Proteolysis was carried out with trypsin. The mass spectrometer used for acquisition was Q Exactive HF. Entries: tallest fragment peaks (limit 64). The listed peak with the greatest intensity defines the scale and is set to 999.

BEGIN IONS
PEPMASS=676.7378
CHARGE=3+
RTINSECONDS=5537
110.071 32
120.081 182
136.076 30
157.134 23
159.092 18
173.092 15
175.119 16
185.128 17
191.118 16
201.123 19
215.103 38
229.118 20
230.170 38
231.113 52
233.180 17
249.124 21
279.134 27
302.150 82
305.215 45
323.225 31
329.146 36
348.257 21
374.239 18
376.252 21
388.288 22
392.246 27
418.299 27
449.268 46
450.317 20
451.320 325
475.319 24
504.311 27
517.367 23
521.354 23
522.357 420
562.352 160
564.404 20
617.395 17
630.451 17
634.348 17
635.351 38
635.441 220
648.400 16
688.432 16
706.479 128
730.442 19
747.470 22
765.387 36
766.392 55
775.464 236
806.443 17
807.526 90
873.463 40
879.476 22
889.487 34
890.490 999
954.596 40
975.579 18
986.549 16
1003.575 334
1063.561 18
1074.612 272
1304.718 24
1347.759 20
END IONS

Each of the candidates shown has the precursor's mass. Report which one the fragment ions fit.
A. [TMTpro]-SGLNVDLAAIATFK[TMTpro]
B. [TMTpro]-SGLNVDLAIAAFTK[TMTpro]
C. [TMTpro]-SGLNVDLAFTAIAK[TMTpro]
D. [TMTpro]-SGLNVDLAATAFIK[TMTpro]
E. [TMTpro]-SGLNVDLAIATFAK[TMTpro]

Candidate C. Matching b and y ions: 9 for A, 9 for B, 13 for C, 10 for D and 10 for E.

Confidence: near certain
Peak annotations: y1 = 451.320, y2 = 522.357, y3 = 635.441, y4 = 706.479, y5 = 807.526, y6 = 954.596, b1 = 392.246, b2 = 449.268, b3 = 562.352, b5 = 775.464, b6 = 890.490, b7 = 1003.575, b8 = 1074.612, y7-H2O^2 = 504.311, b6-NH3 = 873.463, b7-NH3 = 986.549, b10-H2O = 1304.718, a5 = 747.470, a7 = 975.579, int. LA-CO = 157.134, int. TA = 173.092, int. LA = 185.128, int. DL-CO = 201.123, int. VD = 215.103, int. DL = 229.118, int. FT-H2O = 231.113, int. FT = 249.124, int. NVD = 329.146, imm. F = 120.081, whole tag = 305.215